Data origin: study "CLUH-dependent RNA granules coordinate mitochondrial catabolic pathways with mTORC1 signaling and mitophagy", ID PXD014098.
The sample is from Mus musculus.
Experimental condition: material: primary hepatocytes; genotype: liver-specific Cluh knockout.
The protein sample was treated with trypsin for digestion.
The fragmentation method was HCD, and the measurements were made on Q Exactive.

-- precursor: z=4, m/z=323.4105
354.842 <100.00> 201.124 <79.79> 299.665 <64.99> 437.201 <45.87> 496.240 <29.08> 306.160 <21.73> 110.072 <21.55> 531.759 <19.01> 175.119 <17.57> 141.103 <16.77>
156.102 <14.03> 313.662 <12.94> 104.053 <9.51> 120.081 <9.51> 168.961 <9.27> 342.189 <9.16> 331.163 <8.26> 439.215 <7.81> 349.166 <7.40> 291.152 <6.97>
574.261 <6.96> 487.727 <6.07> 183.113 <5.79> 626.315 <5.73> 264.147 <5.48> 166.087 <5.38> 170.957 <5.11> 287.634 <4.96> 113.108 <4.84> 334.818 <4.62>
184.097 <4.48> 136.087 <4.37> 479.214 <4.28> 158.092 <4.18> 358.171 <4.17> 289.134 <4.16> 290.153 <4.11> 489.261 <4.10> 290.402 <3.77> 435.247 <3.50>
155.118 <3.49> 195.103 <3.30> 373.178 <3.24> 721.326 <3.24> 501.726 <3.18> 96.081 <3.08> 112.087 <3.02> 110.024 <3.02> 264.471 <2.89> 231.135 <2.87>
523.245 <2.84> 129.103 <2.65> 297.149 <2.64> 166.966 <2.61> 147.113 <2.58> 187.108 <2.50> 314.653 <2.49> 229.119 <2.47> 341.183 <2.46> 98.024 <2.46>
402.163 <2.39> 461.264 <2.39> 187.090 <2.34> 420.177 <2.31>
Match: DIANRFHMMR
Reliability: very high
Alternatives: n/a
Mods: none
Precursor error: +0.6 ppm
Explained intensity: 63%
Bonds covered: 8 of 9
Species: Mus musculus
Neutral mass: 1289.613 Da
Fragment annotation:
104.053: imm M
110.072: imm H
112.087: imm R-NH3
120.081: imm F
158.092: y1-NH3
175.119: y1
201.124: a2
229.119: b2
287.634: y4 2+
289.134: y2-NH3
306.160: y2
331.163: y7 3+
342.189: int. ANR
354.842: y8 3+
420.177: y3-NH3
437.201: y3
439.215: y6 2+
487.727: y7-NH3 2+
489.261: int. ANRF
496.240: y7 2+
523.245: y8-NH3 2+
531.759: y8 2+
574.261: y4
721.326: y5